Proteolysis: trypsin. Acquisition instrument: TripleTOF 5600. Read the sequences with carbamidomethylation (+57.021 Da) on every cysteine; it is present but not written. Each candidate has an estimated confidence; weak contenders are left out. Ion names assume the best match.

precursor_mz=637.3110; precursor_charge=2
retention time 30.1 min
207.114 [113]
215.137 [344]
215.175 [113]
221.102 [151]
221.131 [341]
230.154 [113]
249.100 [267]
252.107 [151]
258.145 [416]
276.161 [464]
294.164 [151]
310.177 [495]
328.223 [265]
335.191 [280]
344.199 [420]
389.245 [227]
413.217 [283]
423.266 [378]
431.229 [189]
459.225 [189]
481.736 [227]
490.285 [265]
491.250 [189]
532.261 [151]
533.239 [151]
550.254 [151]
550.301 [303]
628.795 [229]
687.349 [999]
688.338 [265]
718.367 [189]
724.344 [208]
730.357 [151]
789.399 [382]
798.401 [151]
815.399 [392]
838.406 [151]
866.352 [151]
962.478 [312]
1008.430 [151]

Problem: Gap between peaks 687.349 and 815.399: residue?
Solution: Gap: 128.050 | Match: glutamine (Q) | Residue mass: 128.059

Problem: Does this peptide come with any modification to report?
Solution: Yes, modified as follows: cyclisation to pyroglutamate on the N-terminus.

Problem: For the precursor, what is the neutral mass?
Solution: The value is 1272.607 Da, the product of (m/z − 1.00728) and 2.

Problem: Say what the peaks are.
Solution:
230.154 y2-H2O
335.191 y3
431.229 a4
459.225 b4
481.736 y8(2+)
532.261 y9(2+)
628.795 p-NH3(2+)
687.349 y6
724.344 b6
815.399 y7
962.478 y8

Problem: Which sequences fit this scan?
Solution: (pyro)-QVTFQHNTSTK [very high, 99%]

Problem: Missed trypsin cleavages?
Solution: None.

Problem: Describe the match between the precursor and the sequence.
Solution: m/z calculated: 637.3122. Resulting error: -1.9 ppm.

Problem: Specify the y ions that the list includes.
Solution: y3, y6, y7, y8 and y9.

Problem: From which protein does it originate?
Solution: Maltase (A0A8K9V6B3), residues 1606 to 1616.